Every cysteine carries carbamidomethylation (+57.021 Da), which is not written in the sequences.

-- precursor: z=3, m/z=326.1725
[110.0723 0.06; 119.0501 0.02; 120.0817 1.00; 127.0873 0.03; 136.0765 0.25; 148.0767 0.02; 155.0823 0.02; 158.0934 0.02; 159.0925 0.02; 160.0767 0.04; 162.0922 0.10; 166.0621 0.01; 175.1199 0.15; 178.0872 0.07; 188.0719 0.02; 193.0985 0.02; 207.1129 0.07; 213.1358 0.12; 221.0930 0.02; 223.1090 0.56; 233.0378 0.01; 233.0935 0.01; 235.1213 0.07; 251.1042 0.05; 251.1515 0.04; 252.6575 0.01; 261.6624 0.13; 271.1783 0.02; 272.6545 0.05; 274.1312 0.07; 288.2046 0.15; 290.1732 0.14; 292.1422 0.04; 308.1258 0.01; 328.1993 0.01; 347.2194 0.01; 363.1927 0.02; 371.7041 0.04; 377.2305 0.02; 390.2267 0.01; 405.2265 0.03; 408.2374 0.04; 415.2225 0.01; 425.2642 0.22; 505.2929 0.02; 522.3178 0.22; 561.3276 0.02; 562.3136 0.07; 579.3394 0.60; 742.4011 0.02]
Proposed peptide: FSYGPHLR
Probability correct: 0.99
Modifications: none
Mass error: +3.1 ppm
Precursor neutral mass: 975.496 Da
Ions assigned:
[110.0723 0.06 <Imm-H>; 119.0501 0.02 <unknown>; 120.0817 1.00 <Imm-F>; 127.0873 0.03 <int. GP-CO>; 136.0765 0.25 <Imm-Y>; 148.0767 0.02 <unknown>; 155.0823 0.02 <int. GP>; 158.0934 0.02 <y1-NH3+>; 159.0925 0.02 <unknown>; 160.0767 0.04 <unknown>; 162.0922 0.10 <unknown>; 166.0621 0.01 <unknown>; 175.1199 0.15 <y1+>; 178.0872 0.07 <unknown>; 188.0719 0.02 <unknown>; 193.0985 0.02 <int. YG-CO>; 207.1129 0.07 <a2+>; 213.1358 0.12 <y3++>; 221.0930 0.02 <int. YG>; 223.1090 0.56 <int. SY-CO>; 233.0378 0.01 <unknown>; 233.0935 0.01 <int. SY-H2O>; 235.1213 0.07 <int. PH>; 251.1042 0.05 <int. SY>; 251.1515 0.04 <int. HL>; 252.6575 0.01 <unknown>; 261.6624 0.13 <y4++>; 271.1783 0.02 <y2-NH3+>; 272.6545 0.05 <unknown>; 274.1312 0.07 <unknown>; 288.2046 0.15 <y2+>; 290.1732 0.14 <y5++>; 292.1422 0.04 <int. GPH>; 308.1258 0.01 <int. SYG>; 328.1993 0.01 <unknown>; 347.2194 0.01 <unknown>; 363.1927 0.02 <y6-NH3++>; 371.7041 0.04 <y6++>; 377.2305 0.02 <unknown>; 390.2267 0.01 <unknown>; 405.2265 0.03 <int. GPHL>; 408.2374 0.04 <y3-NH3+>; 415.2225 0.01 <y7++>; 425.2642 0.22 <y3+>; 505.2929 0.02 <y4-NH3+>; 522.3178 0.22 <y4+>; 561.3276 0.02 <unknown>; 562.3136 0.07 <y5-NH3+>; 579.3394 0.60 <y5+>; 742.4011 0.02 <y6+>]

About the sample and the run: The sample originates from Homo sapiens. MS/MS fragmentation: HCD.